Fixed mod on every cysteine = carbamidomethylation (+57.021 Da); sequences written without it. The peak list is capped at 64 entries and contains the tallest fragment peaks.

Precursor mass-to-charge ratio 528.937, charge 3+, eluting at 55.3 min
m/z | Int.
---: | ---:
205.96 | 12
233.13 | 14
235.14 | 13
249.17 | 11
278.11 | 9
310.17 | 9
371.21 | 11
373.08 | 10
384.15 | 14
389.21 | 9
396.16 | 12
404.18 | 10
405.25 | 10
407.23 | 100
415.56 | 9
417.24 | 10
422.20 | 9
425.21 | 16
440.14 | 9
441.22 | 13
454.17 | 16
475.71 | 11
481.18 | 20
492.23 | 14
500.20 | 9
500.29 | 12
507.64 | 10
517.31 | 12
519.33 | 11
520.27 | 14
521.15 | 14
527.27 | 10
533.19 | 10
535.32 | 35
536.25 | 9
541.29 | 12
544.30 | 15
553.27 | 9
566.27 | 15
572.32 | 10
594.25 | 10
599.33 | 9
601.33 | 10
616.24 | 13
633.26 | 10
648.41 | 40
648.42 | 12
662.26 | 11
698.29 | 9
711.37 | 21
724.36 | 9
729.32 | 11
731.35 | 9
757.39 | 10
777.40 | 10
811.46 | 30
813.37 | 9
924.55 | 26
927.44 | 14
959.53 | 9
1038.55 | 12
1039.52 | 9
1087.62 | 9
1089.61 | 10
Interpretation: YGYNYLYLKPYK, probability 0.99
Modifications: none
Formula: C80H109N15O19
Cleavages seen: 8 of 11
From protein: Uncharacterized protein (A0A8C9XQK7)
Residues: 280-291
Neutral mass: 1583.789 Da
Order not shown by the fragments: G2-Y3, P10-K12
Fragment assignments: 407.23 = y3, 648.41 = y5, 535.32 = y4, 811.46 = y6, 924.55 = y7, 711.37 = y11++, 481.18 = b4-NH3, 544.30 = y8++, 384.15 = b3, 517.31 = y4-H2O, 405.25 = internal-YLK, 601.33 = y9++, 1087.62 = y8, 389.21 = y3-H2O

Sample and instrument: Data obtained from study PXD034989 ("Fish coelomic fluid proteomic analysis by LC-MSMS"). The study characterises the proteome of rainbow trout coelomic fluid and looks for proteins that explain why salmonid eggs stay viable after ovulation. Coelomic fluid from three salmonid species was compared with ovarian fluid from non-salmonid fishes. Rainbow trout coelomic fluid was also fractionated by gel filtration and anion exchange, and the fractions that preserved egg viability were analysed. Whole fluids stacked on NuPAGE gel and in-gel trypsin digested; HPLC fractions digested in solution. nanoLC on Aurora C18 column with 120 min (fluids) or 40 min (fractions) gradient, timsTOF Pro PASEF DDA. Proteolysis: trypsin. Tandem mass spectra were obtained on timsTOF Pro.